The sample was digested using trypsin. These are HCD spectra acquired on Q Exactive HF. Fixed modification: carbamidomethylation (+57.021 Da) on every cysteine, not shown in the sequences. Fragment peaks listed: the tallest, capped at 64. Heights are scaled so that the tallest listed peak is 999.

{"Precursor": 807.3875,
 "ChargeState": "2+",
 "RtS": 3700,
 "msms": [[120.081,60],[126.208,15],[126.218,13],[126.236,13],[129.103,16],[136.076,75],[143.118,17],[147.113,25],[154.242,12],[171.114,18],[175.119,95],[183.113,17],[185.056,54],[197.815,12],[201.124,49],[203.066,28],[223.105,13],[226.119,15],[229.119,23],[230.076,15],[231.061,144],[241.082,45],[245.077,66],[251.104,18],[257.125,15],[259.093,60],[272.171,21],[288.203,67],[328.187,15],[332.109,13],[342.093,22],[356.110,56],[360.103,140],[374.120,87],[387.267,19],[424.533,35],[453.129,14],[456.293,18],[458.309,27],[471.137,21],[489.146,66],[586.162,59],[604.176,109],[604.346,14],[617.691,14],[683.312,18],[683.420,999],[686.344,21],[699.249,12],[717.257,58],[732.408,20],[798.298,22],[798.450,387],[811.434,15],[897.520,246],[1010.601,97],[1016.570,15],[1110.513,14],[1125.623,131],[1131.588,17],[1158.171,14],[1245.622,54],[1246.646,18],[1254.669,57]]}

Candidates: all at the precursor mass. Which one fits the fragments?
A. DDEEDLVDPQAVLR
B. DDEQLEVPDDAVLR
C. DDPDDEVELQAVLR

Candidate A, DDEEDLVDPQAVLR.

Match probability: 0.99
Fragment annotation: 143.118 internal AV-CO | 171.114 internal AV | 175.119 y1+ | 201.124 internal DL-CO | 203.066 a2+ | 226.119 internal PQ | 229.119 internal DL | 231.061 b2+ | 241.082 internal EE-H2O | 245.077 internal DE | 259.093 internal EE | 288.203 y2+ | 328.187 internal DLV | 332.109 a3+ | 342.093 b3-H2O+ | 356.110 internal DEE-H2O | 360.103 b3+ | 374.120 internal DEE | 387.267 y3+ | 458.309 y4+ | 471.137 b4-H2O+ | 489.146 b4+ | 586.162 b5-H2O+ | 604.176 b5+ | 683.420 y6+ | 699.249 b6-H2O+ | 717.257 b6+ | 798.450 y7+ | 897.520 y8+ | 1010.601 y9+ | 1125.623 y10+ | 1254.669 y11+